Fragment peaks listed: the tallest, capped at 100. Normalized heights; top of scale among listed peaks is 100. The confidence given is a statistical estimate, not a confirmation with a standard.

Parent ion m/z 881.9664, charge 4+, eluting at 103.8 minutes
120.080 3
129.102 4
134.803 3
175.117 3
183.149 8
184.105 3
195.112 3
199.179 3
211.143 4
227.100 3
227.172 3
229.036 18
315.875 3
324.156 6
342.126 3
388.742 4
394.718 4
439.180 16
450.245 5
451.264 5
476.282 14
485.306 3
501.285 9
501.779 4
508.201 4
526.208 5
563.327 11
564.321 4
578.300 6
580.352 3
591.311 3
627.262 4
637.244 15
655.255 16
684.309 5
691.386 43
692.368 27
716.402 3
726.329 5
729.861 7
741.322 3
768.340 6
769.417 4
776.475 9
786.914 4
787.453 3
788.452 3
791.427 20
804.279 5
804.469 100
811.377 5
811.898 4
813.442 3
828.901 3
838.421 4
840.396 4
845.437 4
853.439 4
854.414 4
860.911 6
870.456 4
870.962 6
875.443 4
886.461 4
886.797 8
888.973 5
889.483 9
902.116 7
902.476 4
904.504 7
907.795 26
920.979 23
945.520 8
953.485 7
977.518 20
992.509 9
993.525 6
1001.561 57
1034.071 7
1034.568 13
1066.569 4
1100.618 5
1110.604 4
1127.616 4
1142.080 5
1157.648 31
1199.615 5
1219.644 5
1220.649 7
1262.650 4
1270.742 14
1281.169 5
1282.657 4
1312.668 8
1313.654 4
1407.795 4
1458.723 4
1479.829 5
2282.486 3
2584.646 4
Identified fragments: 175.12 [y1], 183.15 [internal-IP-CO], 195.11 [internal-PP], 199.18 [a2], 211.14 [internal-IP], 227.10 [internal-PE], 227.17 [b2], 324.16 [internal-PPE], 342.13 [internal-PED], 439.18 [internal-PPED], 450.25 [internal-IQHA], 451.26 [b8++], 476.28 [y4], 501.29 [y9++], 563.33 [b5], 564.32 [b10++], 591.31 [y5], 655.26 [internal-PPEDSE], 691.39 [b6], 692.37 [y6], 729.86 [b13++], 776.48 [a7], 787.45 [b7-NH3], 791.43 [y7], 804.47 [b7], 813.44 [y15++], 870.46 [y16++], 870.96 [y16++ 13C], 875.44 [y24+++], 904.50 [y8], 907.80 [y25+++], 920.98 [y17++], 945.52 [y18-CH4SO++], 977.52 [y18++], 1001.56 [y9], 1034.07 [y19++], 1034.57 [y19++ 13C], 1100.62 [y10], 1110.60 [b10-NH3], 1127.62 [b10], 1157.65 [y11], 1199.62 [y22++], 1262.65 [b23++], 1270.74 [y12], 1312.67 [y24++], 1407.80 [y13], 1458.72 [b13]
Match: LIQHAQIPPEDSEIITNM(+15.99)AHLGVPIVTDSTLR
Confidence in the match: 0.99
Next best: none
Modifications: oxidation on M18 | Formula: C154H254N42O50S | Calculated monoisotopic mass: 3523.8345 Da | Share of listed intensity explained: 69% | Source protein: Syntaxin-binding protein 1 (STXBP1, P61764) | Measured neutral mass: 3523.836 Da | Order not fixed by the main ion series: Q3-A5, P9-E10, D11-E13, M18-A19, S29-L31

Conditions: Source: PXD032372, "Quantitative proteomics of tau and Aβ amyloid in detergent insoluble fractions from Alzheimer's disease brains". The sample comes from Homo sapiens. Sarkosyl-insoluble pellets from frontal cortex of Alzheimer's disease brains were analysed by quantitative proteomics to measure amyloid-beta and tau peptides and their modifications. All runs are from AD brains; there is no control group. Sample details: material: frontal cortex; clinical group: Alzheimer's disease. The proteins underwent trypsin digestion. Recorded with HCD fragmentation (instrument: Orbitrap Eclipse).